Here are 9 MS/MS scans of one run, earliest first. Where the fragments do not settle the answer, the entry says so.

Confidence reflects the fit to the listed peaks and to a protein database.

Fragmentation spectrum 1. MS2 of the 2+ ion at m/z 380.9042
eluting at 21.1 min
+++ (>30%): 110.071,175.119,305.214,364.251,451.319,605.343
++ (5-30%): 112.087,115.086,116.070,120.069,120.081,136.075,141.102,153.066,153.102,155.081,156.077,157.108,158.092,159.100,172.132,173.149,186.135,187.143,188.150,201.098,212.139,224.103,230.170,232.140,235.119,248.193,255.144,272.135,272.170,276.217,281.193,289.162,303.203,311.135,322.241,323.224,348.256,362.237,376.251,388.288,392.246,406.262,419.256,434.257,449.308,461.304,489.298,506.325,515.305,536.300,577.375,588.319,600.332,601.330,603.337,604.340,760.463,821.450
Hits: no reliable match

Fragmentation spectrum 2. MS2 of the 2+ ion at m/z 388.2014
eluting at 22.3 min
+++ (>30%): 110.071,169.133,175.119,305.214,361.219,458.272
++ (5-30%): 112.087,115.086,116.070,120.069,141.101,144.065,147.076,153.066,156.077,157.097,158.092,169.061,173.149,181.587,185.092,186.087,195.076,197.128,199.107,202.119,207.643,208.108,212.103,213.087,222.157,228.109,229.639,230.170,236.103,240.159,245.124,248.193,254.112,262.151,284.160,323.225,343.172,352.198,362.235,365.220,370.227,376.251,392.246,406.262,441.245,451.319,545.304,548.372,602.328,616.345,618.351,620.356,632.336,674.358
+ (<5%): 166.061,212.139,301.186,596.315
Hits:
1. (ac)-TSSPVSR - probable
Peak labels:
- 175.119: y1
- 262.151: y2
- 361.219: y3
- 458.272: y4
- 229.639: y4 2+
- 545.304: y5
- 632.336: y6
- 144.065: b1
- 158.092: y1-NH3
- 245.124: y2-NH3
- 441.245: y4-NH3
- 213.087: b2-H2O
- 116.070: a1
- 284.160: int SPV
- 112.087: imm. R-NH3

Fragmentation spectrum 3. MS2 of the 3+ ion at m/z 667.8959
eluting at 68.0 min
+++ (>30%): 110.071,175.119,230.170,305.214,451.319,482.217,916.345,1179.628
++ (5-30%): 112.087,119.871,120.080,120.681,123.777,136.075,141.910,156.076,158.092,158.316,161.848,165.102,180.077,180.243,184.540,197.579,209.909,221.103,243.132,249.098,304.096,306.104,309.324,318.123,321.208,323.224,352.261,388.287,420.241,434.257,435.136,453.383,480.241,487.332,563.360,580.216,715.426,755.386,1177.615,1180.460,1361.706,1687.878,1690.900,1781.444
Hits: no confident match

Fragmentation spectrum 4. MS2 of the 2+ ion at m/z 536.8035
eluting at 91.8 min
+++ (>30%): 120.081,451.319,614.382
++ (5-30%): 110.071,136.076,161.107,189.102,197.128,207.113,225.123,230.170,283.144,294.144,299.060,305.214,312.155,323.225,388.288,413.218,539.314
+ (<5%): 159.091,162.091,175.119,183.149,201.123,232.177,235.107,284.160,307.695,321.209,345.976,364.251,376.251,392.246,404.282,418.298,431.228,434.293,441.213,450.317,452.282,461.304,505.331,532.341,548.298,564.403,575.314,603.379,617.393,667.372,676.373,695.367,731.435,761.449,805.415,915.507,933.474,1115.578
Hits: unidentified

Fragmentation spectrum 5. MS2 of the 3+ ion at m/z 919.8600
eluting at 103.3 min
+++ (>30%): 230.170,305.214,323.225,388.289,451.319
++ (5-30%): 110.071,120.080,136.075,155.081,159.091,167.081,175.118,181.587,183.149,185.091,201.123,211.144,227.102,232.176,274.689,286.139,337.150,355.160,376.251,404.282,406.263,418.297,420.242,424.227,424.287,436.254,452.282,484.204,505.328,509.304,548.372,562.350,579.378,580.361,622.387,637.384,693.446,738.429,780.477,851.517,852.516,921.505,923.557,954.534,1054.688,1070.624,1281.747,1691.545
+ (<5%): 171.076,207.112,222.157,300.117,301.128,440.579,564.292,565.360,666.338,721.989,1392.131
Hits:
1. (tmtpro)-FGLK(tmtpro)PYTSFQELTGEK(tmtpro) - confident
Peak labels:
- 451.319: y1
- 580.361: y2
- 637.384: y3
- 738.429: y4
- 851.517: y5
- 452.282: b1
- 509.304: b2
- 622.387: b3
- 1054.688: b4
- 562.350: y2-H2O
- 424.287: a1
- 120.080: imm. F
- 136.075: imm. Y
- 305.214: intact tag

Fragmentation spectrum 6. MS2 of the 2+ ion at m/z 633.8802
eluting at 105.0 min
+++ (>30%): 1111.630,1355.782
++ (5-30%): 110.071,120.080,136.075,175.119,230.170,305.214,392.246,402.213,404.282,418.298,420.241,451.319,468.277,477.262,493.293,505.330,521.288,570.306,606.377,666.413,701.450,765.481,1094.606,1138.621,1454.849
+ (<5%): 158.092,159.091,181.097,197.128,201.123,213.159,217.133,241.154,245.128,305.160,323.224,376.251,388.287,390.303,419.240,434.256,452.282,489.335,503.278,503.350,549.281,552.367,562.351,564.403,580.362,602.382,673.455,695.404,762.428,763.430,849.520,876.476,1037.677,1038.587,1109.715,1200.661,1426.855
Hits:
1. (tmtpro)-SLPVFPFR - likely
Peak labels:
- 175.119: y1
- 419.240: y3
- 762.428: y6
- 392.246: b1
- 505.330: b2
- 602.382: b3
- 701.450: b4
- 158.092: y1-NH3
- 305.160: y2-NH3
- 402.213: y3-NH3
- 549.281: y4-NH3
- 673.455: a4
- 120.080: imm. F
- 305.214: intact tag

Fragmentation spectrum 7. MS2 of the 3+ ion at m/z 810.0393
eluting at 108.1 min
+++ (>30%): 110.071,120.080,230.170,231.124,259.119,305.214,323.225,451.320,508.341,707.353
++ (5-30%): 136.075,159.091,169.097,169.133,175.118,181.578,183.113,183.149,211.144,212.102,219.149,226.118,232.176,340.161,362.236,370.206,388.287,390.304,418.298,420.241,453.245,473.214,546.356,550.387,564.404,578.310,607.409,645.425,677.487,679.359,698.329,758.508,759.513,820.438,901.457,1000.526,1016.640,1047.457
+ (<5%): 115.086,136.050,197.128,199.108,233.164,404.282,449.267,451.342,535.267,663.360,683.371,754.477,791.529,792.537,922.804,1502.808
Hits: no confident match

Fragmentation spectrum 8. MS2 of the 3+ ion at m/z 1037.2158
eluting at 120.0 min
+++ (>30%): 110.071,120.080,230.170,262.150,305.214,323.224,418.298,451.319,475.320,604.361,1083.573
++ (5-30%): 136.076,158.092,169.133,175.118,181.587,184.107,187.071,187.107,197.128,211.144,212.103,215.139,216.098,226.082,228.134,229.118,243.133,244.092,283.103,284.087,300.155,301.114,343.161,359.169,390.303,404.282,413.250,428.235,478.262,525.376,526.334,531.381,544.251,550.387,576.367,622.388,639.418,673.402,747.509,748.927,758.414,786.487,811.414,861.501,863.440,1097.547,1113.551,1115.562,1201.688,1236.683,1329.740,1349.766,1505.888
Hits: unidentified

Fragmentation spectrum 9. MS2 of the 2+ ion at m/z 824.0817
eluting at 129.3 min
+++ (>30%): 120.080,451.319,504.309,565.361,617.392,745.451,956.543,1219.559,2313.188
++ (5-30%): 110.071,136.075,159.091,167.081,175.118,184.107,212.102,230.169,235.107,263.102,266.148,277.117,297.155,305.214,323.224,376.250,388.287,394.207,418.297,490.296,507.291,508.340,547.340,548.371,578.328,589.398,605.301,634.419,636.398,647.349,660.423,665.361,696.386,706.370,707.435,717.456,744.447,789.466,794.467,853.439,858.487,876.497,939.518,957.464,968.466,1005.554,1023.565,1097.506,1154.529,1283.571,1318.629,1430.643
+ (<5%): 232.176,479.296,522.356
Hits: no confident match
A peptide near this m/z would explain some peaks: (tmtpro)-AQLQPNPPAQLASYEFDVLISAAGGK(tmtpro) [z=4] - y1 451.319, b2 504.309, y2 508.340, y3 565.361, b3 617.392, y4 636.398, y5 707.435, b4 745.451, y6 794.467, b6 956.543

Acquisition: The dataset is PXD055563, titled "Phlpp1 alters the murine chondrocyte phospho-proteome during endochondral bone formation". The sample was taken from Mus musculus. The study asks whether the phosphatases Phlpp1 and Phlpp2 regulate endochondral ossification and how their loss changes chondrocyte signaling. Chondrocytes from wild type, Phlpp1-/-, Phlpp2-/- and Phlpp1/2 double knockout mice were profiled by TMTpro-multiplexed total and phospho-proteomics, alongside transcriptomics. The sample: material: chondrocytes; extract: total protein (unenriched); fraction: 09. Proteins were subjected to digestion with trypsin. The measurements were made on Orbitrap Fusion Lumos.